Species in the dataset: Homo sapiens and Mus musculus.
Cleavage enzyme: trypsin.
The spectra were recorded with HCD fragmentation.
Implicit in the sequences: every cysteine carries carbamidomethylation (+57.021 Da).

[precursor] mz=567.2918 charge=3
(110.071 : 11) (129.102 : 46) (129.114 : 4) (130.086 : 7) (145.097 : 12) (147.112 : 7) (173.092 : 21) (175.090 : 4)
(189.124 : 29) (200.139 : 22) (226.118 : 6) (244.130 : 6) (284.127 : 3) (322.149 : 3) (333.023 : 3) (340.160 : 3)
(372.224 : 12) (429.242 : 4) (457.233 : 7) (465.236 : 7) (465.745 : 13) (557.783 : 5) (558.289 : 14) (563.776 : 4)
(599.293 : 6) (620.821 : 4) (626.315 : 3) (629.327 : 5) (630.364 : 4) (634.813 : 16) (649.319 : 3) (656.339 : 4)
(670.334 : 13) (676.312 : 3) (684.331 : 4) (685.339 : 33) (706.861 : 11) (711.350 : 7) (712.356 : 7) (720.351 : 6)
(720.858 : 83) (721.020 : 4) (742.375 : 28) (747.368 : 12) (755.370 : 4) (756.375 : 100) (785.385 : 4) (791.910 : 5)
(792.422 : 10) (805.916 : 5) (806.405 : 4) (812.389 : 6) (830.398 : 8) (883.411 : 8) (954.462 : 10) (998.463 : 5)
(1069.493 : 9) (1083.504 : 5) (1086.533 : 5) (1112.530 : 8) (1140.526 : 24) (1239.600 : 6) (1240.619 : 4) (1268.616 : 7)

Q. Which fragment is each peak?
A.
ion	m/z
y2 +VA	189.124
b2 +TA	173.092
b3 +A	244.130
b4 +K	372.224
b5 +G	429.242
b6 +E	558.289
b7 +A	629.327
b13	1240.619
b13^2	620.821
b14^2 +E	685.339
b15^2 +A	720.858
b16^2 +A	756.375
b17^2 +V	805.916
b3-H2O	226.118
b8-H2O	712.356
b16-H2O^2	747.368
a2	145.097
internal AK	200.139
R immonium	129.114

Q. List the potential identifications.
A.
1. TAAKGEATAERPGEAAVA 0.99

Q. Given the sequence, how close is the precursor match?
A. The calculated m/z equals 567.2918; accordingly, the error equals -0.1 ppm.

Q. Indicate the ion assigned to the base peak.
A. Assignment for m/z 756.375: b16^2, i.e. the first 16 residues (TAAKGEATAERPGEAA), charge 2+.

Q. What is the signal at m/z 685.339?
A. At m/z 685.339: b14^2, corresponding to the first 14 residues (TAAKGEATAERPGE), charge 2+.